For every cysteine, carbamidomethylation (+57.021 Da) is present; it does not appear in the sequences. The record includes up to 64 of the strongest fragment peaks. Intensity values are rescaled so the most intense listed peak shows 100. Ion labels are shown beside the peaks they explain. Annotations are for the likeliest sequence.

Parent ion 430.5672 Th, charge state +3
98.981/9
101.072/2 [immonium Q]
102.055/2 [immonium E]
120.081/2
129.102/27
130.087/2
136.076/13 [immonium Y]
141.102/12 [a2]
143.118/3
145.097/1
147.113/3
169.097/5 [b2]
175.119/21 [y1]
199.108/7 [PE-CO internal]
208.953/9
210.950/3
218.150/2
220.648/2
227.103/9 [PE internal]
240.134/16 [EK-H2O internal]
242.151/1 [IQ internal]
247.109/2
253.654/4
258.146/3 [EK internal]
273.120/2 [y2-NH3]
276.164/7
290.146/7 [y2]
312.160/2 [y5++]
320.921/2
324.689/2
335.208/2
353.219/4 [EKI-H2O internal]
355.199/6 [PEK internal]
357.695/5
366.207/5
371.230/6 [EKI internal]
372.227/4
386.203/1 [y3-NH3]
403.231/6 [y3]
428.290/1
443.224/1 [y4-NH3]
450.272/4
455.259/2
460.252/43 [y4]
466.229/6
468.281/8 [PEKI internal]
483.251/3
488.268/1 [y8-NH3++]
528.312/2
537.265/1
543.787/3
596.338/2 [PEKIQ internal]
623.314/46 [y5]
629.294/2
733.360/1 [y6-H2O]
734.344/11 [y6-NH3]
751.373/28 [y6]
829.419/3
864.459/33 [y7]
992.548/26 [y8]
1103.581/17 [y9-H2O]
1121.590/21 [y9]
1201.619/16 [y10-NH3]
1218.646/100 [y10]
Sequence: APEKIQYGIDR
Confidence: 0.99
Modifications: none
Calculated mass: 1288.6776 Da
Bond coverage: 10 of 10
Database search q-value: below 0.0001
From protein: Glutathione S-transferase (SMACR_04477, A0A8S9A1Q6)
Position in protein: 130-140
Organism: Sordaria macrospora
Neutral mass: 1288.680 Da
Termini: one end was not made by the enzyme
Residues whose order the peaks leave open: none

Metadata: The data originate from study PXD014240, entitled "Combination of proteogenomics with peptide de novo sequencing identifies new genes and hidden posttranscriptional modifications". The sample was obtained from Sordaria macrospora. Recorded for this sample: strain: R19027 (wild type); genotype: wild type; genome: PRJNA391581; material: mycelium; time: 7 days; medium: BMM liquid medium; method: trypsin digestion, pH 8. The peptides result from digestion with trypsin.